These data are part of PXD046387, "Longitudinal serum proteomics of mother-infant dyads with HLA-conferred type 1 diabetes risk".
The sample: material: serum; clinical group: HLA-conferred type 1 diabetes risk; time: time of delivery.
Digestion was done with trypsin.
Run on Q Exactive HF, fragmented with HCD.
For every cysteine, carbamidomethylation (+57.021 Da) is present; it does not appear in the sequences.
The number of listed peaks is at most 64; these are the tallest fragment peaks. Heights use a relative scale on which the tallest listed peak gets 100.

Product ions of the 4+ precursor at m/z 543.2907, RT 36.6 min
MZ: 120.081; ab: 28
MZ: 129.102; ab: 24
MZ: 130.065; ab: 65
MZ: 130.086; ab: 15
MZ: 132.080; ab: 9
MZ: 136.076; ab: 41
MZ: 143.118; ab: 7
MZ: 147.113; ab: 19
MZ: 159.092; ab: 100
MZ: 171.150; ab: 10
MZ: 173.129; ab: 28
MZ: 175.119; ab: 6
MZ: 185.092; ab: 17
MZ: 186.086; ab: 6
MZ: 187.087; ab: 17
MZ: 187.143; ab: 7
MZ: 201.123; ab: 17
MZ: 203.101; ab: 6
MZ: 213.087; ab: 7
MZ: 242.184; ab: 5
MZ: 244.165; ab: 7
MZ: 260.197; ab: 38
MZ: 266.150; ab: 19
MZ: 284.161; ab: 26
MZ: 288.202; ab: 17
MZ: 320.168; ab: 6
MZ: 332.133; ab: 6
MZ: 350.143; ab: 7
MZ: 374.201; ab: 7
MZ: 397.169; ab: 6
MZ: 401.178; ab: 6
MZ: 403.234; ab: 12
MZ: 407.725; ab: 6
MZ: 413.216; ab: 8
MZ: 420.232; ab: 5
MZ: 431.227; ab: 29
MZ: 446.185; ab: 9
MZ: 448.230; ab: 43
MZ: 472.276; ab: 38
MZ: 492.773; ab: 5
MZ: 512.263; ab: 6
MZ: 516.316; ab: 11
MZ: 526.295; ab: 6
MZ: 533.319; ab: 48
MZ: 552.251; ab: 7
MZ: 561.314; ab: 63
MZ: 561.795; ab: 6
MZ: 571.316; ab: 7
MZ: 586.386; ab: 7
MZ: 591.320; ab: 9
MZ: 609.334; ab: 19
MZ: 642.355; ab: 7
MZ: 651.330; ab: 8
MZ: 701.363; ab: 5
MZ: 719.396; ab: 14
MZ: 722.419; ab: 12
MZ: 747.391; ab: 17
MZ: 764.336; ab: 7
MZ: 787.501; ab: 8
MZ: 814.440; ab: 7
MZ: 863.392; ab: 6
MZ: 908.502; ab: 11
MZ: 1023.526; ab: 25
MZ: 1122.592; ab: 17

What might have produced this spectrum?
RYQIWTTVVDWIHPDLK (0.99)

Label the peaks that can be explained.
* 159.092 = Imm-W
* 561.314 = b4
* 533.319 = a4
* 448.230 = b3
* 136.076 = Imm-Y
* 472.276 = y4
* 260.197 = y2
* 173.129 = int. TV-CO
* 1023.526 = y8
* 129.102 = y1-H2O
* 147.113 = y1
* 609.334 = y5
* 185.092 = int. PD-CO
* 201.123 = int. TV
* 747.391 = b5
* 1122.592 = y9
* 130.086 = y1-NH3
* 719.396 = a5
* 722.419 = y6
* 908.502 = y7
* 591.320 = y5-H2O
* 374.201 = b5²⁺
* 213.087 = int. PD
* 350.143 = int. HPD
* 203.101 = int. TT
* 320.168 = b2
* 561.795 = y9²⁺
* 512.263 = y8²⁺
* 242.184 = y2-H2O
* 420.232 = a3

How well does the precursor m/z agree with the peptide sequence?
Expected m/z 543.2916; deviation -1.6 ppm.